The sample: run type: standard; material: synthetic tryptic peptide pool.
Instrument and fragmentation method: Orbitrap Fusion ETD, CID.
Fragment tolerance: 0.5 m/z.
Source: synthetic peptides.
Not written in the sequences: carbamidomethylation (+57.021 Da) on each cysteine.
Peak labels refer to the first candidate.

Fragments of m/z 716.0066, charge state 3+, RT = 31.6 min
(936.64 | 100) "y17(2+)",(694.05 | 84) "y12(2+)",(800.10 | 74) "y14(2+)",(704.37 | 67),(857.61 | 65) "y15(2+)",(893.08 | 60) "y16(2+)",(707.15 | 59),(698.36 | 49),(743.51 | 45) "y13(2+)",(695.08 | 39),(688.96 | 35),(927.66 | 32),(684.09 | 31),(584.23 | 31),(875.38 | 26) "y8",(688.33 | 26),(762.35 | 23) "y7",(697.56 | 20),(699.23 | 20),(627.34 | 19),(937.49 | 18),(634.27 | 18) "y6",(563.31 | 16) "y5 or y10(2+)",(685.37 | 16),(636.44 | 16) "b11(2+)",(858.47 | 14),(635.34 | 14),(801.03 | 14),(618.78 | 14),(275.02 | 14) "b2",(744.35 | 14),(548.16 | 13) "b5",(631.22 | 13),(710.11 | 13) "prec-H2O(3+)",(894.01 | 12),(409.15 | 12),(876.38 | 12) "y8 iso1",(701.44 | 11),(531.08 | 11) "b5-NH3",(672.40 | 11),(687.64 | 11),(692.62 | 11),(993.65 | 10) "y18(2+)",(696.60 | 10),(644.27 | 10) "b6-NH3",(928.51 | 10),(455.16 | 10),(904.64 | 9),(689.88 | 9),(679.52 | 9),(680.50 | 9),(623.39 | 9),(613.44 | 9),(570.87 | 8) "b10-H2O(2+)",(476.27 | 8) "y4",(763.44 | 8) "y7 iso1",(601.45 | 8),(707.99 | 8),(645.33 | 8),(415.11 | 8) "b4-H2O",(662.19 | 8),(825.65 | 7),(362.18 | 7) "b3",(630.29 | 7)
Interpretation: CNSADLVNM[+15.9949]HILQASTAER
Confidence: confident
Modified residues: oxidation on M9; Precursor mass error: +1.7 ppm; Explained intensity: 47%; Bonds covered: 11 of 18; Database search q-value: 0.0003